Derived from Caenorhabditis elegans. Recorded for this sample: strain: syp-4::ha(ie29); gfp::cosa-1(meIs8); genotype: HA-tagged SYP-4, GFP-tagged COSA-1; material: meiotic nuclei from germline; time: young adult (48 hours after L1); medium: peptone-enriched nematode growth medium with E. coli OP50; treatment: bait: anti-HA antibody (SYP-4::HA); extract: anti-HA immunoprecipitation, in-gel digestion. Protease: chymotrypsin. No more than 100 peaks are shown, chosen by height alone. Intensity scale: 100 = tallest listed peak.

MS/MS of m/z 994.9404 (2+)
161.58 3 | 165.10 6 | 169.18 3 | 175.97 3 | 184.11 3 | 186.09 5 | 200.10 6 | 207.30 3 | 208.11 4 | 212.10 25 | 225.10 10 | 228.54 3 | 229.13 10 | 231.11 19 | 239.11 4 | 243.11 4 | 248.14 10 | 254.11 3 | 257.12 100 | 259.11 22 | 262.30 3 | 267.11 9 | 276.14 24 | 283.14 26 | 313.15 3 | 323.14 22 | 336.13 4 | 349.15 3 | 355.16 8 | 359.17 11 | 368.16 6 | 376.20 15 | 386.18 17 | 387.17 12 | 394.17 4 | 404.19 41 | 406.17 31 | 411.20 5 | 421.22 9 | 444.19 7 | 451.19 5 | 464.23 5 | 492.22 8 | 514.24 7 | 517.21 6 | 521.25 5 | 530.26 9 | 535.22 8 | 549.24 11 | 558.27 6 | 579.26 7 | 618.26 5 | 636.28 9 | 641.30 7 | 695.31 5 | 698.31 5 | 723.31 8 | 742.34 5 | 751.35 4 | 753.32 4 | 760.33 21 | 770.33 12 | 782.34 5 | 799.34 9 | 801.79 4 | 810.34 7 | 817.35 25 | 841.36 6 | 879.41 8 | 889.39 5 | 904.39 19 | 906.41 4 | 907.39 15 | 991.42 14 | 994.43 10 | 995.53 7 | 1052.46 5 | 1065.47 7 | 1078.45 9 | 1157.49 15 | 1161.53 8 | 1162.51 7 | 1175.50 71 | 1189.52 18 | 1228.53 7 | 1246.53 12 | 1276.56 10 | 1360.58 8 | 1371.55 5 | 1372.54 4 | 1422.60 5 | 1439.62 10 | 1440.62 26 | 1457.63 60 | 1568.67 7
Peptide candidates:
- GAQFQPNAPSSSGPQEHSY: very strong
Modifications: none
Molecular formula: C85H121N25O31
Matched intensity: 65%
Bond coverage: 13 of 18
Protein: Vacuolar protein sorting-associated protein VTA1 homolog (CELE_T23G11.7, O45812)
Organism: Caenorhabditis elegans
Neutral mass: 1987.866 Da
Residues whose order the peaks leave open: G1-Q3, P14-Q15, H17-Y19
What each peak is: 184.11 = int PN-28 | 186.09 = int NA | 200.10 = int AQ | 212.10 = int PN | 225.10 = int HS | 229.13 = a3 | 239.11 = b3-18 | 248.14 = int QF-28 | 257.12 = b3 | 267.11 = int EH | 276.14 = int QF | 283.14 = int PNA | 355.16 = int PQE | 376.20 = a4 | 386.18 = b4-18 | 387.17 = b4-17 | 404.19 = b4 | 406.17 = y3 | 411.20 = int QPNA | 492.22 = int PQEH | 514.24 = b5-18 | 517.21 = y4-18 | 535.22 = y4 | 579.26 = int PQEHS | 760.33 = y6 | 799.34 = y7-18 | 817.35 = y7 | 904.39 = y8 | 991.42 = y9 | 1078.45 = y10 | 1157.49 = y11-18 | 1175.50 = y11 | 1228.53 = y12-18 | 1246.53 = y12 | 1360.58 = y13 | 1439.62 = y14-18 | 1440.62 = y14-17 | 1457.63 = y14 | 1568.67 = y15-17